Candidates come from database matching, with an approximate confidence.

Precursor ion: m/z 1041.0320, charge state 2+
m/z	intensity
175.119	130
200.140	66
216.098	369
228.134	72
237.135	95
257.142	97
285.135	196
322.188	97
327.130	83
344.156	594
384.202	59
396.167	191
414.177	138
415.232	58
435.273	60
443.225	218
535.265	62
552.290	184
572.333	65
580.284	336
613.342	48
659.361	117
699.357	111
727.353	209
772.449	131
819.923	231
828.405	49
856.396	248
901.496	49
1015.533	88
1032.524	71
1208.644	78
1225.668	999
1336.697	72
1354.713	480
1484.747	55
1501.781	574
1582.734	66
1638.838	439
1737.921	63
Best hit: SQQVHFEPLNEISHIFR
Confidence: 99%
PTMs: none
Chemical formula: C94H141N27O27
Bonds covered: 14 of 16
Protein match: Dolichyl-diphosphooligosaccharide--protein glycosyltransferase subunit 2 (ostd-1, P91390)
Residues: 163-179
Taxon: Caenorhabditis elegans
Stretches of unproven order: S1-Q2, P8-L9
Annotated peaks: 175.119 y1+; 322.188 y2+; 435.273 y3+; 572.333 y4+; 659.361 y5+; 772.449 y6+; 901.496 y7+; 1015.533 y8+; 1225.668 y10+; 613.342 y10++; 1354.713 y11+; 1501.781 y12+; 1638.838 y13+; 819.923 y13++; 1737.921 y14+; 216.098 b2+; 344.156 b3+; 443.225 b4+; 580.284 b5+; 727.353 b6+; 856.396 b7+; 1208.644 y10-NH3+; 1336.697 y11-H2O+; 1484.747 y12-NH3+; 327.130 b3-NH3+; 415.232 a4+; 552.290 a5+; 699.357 a6+; 828.405 a7+; 1032.524 parent-NH3++; 200.140 internal QV-CO; 228.134 internal QV; 237.135 internal VH; 257.142 internal HF-CO; 285.135 internal HF; 384.202 internal VHF; 396.167 internal HFE-H2O; 414.177 internal HFE

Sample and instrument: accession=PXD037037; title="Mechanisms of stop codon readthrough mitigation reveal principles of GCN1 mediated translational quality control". Species listed for the study: Caenorhabditis elegans and Homo sapiens. The peptides come from proteins digested with trypsin. Fragmentation was carried out by HCD, with Q Exactive HF as the instrument.